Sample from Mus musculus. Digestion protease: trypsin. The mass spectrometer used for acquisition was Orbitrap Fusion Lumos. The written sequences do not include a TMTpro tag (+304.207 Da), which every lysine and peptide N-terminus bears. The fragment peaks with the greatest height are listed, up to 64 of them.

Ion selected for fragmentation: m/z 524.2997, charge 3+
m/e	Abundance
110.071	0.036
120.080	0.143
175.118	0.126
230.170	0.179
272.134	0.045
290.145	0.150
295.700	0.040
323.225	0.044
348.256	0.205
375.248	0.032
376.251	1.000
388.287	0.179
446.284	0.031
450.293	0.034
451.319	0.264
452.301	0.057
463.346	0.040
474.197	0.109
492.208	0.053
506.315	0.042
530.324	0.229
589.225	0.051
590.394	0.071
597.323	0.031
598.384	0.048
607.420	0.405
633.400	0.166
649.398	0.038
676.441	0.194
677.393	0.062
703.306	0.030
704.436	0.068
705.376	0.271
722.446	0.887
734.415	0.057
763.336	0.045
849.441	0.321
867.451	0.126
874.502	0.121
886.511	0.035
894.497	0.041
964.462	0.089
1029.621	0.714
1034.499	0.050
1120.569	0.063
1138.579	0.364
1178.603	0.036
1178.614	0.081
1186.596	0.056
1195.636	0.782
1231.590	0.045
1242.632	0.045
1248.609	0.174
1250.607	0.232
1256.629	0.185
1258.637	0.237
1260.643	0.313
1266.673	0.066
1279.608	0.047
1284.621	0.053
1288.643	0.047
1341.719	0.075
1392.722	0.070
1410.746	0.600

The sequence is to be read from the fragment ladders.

Precursor (3+) at m/z 524.2997: neutral mass 1569.877 Da.

Take water plus a proton (19.018) as the start and read the y series from the C-terminus:
y1 451.319: +432.301 = K(+304.21)
y2 607.420: +156.101 = R
y3 722.446: +115.026 = tentatively D
y5 894.497: +172.051 = a gap that could be D + G
y? 1195.636: +301.139 = a gap (residues unknown)
Remaining mass between the last y ion and MH+: 375.25 = A with the terminal +304.21

b series | from N-terminus | start H+ (1.007):
b1 376.251: +375.244 = A with the terminal +304.21
b3 530.324: +154.073 = a gap that could be G + P
b4 677.393: +147.069 = F
b5 734.415: +57.022 = G
b6 849.441: +115.026 = D
b7 964.462: +115.021 = tentatively D
b8 1120.569: +156.107 = R
Final b -> MH+ less water: 432.30 = K(+304.21)

The steps fix A{154.073}FGD{115.021}RK, where a mass stands for residues that they leave open.

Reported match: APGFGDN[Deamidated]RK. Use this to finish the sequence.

154.073 = PG (calculated 154.074)
115.021 = N[Deamidated] (calculated 115.027)
The peptide's calculated mass is 1569.876 Da.

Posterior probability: 99%
Labelled peaks: 451.319 y1 | 607.420 y2 | 722.446 y3 | 894.497 y5 | 1195.636 y8 | 376.251 b1 | 530.324 b3 | 677.393 b4 | 734.415 b5 | 849.441 b6 | 964.462 b7 | 1120.569 b8 | 590.394 y2-NH3 | 295.700 y2-NH3++ | 704.436 y3-H2O | 1178.614 y8-NH3 | 348.256 a1 | 649.398 a4 | 272.134 int(N[Deamidated]R) | 474.197 int(PGFGD) | 589.225 int(PGFGDN[Deamidated]) | 120.080 immonium F